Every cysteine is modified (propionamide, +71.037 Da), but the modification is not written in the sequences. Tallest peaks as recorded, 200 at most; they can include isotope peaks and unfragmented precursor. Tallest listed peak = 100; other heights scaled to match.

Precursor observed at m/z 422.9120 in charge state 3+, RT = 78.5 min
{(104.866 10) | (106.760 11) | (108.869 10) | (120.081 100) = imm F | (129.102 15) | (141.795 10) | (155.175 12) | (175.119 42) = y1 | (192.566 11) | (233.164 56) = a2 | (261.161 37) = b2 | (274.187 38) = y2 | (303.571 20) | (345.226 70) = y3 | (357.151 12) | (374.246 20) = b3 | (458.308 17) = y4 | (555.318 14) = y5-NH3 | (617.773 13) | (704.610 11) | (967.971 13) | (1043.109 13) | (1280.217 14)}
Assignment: FLLFSSNLAVR (prob. 99%)
Modifications: none
Formula: C60H95N15O15
Monoisotopic mass: 1265.7132 Da
Error: +0.8 ppm
Explained intensity: 69%
Bonds covered: 6 of 10
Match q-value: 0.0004
Protein match: Low-density lipoprotein receptor-related protein 2 (LRP2, F1N6H1)
Species: Bos taurus
Observed mass: 1265.714 Da

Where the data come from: The origin of the sample is Bos taurus. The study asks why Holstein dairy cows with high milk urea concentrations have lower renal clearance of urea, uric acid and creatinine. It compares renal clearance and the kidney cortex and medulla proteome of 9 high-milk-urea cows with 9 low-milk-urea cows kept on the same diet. Conditions of this sample: strain: German Holstein; material: kidney cortex and medulla; medium: total mixed ration, 15% crude protein. The proteins were cleaved with trypsin. Mass spectrometer used: Q Exactive HF.